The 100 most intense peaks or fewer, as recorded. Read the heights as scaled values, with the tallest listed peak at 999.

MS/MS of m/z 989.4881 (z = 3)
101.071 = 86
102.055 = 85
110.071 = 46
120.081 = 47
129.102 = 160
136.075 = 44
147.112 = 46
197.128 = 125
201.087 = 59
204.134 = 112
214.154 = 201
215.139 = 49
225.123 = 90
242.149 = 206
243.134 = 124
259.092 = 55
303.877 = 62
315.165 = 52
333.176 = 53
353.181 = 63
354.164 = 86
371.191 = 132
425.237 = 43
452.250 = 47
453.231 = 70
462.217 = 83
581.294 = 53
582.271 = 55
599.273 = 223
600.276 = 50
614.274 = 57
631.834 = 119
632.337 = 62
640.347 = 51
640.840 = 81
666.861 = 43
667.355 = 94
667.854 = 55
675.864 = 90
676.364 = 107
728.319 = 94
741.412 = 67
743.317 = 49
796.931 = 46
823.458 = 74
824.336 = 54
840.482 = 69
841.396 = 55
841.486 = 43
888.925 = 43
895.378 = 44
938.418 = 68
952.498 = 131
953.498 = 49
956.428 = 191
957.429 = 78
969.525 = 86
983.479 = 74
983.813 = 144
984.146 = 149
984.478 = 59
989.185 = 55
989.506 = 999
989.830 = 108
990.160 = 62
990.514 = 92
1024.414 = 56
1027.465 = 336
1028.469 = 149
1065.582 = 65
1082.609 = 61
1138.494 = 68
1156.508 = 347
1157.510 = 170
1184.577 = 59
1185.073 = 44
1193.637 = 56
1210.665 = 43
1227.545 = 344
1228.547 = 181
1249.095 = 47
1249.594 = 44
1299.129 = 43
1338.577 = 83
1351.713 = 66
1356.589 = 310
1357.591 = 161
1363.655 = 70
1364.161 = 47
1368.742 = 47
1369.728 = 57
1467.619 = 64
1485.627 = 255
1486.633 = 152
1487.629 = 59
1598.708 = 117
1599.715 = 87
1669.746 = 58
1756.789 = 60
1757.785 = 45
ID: QLEVEKLELQSALEEAEAS[Formyl]LEHEEGK
Certainty: 0.90
Calculated monoisotopic mass: 2965.4404 Da; Cleavages seen: 22 of 25; Precursor neutral mass: 2965.442 Da; Order taken from the database: Q1-L2, E5-L7
Fragment matches:
- y1, 147.112
- y2, 204.134
- y3, 333.176
- y4, 462.217
- y5, 599.273
- y6, 728.319
- y7, 841.396
- y8, 956.428
- y9, 1027.465
- y10, 1156.508
- y11, 1227.545
- y11²⁺, 614.274
- y12, 1356.589
- y13, 1485.627
- y13²⁺, 743.317
- y14, 1598.708
- y15, 1669.746
- y16, 1756.789
- y22²⁺, 1249.095
- b2, 242.149
- b3, 371.191
- b7, 840.482
- b8, 969.525
- b9, 1082.609
- b10, 1210.665
- b12, 1368.742
- b13²⁺, 741.412
- b21²⁺, 1184.577
- y1-H2O, 129.102
- y3-H2O, 315.165
- y8-H2O, 938.418
- y10-H2O, 1138.494
- y12-H2O, 1338.577
- y13-H2O, 1467.619
- b2-NH3, 225.123
- b3-H2O, 353.181
- b3-NH3, 354.164
- b4-H2O, 452.250
- b4-NH3, 453.231
- b5-H2O, 581.294
- b5-NH3, 582.271
- b7-NH3, 823.458
- b8-NH3, 952.498
- b9-NH3, 1065.582
- b10-NH3, 1193.637
- b11-H2O²⁺, 640.347
- b11-NH3²⁺, 640.840
- b12-NH3, 1351.713
- b12-H2O²⁺, 675.864
- b12-NH3²⁺, 676.364
- b14-H2O²⁺, 796.931
- a1, 101.071
- a2, 214.154
- parent-H2O³⁺, 983.479
- internal-EA, 201.087
- internal-LE-CO, 215.139
- internal-LE, 243.134
- internal-EE, 259.092
- imm(E), 102.055
- imm(H), 110.071
- y5 iso1, 600.276
- b7 iso1, 841.486
- b8-NH3 iso1, 953.498
- y8 iso1, 957.429
- parent-H2O³⁺ iso1, 983.813
- parent-H2O³⁺ iso2, 984.146
- parent-H2O³⁺ iso3, 984.478
- y9 iso1, 1028.469
- y10 iso1, 1157.510
- b21²⁺ iso1, 1185.073
- y11 iso1, 1228.547
- y22²⁺ iso1, 1249.594
- y12 iso1, 1357.591
- y13 iso1, 1486.633
- y13 iso2, 1487.629
- y14 iso1, 1599.715
- y16 iso1, 1757.785

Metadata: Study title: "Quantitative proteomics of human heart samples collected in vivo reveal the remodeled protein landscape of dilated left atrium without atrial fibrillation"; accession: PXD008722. Species of origin: Homo sapiens. Sample details: material: right atrium biopsy; clinical group: mitral valve regurgitation; fraction: 12. Digestion protease: trypsin. Note that the data were acquired on Q Exactive with HCD fragmentation.